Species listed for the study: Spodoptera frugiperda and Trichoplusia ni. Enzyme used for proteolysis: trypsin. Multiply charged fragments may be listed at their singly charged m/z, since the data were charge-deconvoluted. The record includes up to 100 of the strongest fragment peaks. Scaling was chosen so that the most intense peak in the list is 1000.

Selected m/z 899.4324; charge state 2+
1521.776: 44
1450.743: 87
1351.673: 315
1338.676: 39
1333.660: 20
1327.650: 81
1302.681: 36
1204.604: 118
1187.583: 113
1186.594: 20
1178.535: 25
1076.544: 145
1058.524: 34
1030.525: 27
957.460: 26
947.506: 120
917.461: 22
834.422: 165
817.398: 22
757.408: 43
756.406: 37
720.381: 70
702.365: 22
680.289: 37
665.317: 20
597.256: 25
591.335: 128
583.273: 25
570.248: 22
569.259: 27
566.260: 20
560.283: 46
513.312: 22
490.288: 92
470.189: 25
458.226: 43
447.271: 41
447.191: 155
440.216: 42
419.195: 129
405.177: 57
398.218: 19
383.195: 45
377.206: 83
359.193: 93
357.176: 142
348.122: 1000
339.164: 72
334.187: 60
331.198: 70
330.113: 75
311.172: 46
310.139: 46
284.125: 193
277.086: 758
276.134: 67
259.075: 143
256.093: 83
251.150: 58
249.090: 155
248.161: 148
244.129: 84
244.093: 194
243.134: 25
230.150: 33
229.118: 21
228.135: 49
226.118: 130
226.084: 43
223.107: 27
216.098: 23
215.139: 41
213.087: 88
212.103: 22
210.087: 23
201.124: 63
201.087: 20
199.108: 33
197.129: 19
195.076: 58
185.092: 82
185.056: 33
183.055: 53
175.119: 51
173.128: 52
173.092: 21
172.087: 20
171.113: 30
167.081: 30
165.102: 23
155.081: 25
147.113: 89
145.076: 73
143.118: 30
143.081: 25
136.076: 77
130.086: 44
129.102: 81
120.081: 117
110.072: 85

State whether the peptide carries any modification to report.
Yes, this peptide carries oxidation on M1.

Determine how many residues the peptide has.
The peptide has 15 residues.

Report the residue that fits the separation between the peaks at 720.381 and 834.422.
Delta = 114.041; match: asparagine (N) (residue mass 114.043).

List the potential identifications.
{"M(+15.99)EAVFQELNETLETK": "99%"}

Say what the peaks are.
y1 147.11
y2 248.16
y3 377.21
y4 490.29
y5 591.34
y6 720.38
y7 834.42
y8 947.51
y9 1076.54
y10 1204.60
y11 1351.67
y12 1450.74
y13 1521.78
b2 277.09
b3 348.12
b4 447.19
y1-H2O 129.10
y1-NH3 130.09
y2-H2O 230.15
y3-H2O 359.19
y6-H2O 702.37
y7-NH3 817.40
y10-H2O 1186.59
y10-NH3 1187.58
y11-H2O 1333.66
b2-CH4SO 213.09
b2-H2O 259.08
b3-CH4SO 284.13
b3-H2O 330.11
b4-CH4SO 383.20
a2 249.09
a4 419.20
internal AV-CO 143.12
internal AV 171.11
internal EA-CO 173.09
internal TL-H2O 197.13
internal EA 201.09
internal TL 215.14
internal NE-CO 216.10
internal NE-H2O 226.08
internal LN 228.14
internal EL 243.13
internal NE 244.09
internal FQ 276.13
internal ELN-H2O 339.16
internal ELN 357.18
internal FQE 405.18
internal LNET 458.23
imm F 120.08